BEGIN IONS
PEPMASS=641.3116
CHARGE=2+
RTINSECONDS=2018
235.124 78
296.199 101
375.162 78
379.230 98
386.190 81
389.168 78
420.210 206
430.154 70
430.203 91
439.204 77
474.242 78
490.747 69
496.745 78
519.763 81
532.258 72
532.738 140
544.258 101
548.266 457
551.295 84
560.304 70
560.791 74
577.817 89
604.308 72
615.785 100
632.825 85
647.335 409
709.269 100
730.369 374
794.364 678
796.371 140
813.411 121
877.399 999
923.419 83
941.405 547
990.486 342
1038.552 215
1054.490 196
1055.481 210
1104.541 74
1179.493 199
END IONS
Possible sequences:
1) LNLM(+15.99)M(+15.99)VQDASK (high)
Modifications: oxidation on M4 and oxidation on M5; Chemical formula: C52H92N14O19S2; Theoretical neutral mass: 1280.6105 Da; Precursor error: -1.4 ppm; Bonds covered: 6 of 10; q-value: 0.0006; Order taken from the database: L1-N2, D8-K11
Fragment matches:
794.364: y7
941.405: y8
548.266: y5
647.335: y6
730.369: y7-CH4SO
990.486: y9-CH4SO
420.210: y4
1054.490: y9
1104.541: y10-CH4SO

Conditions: Proteolysis: trypsin. Run on timsTOF Pro.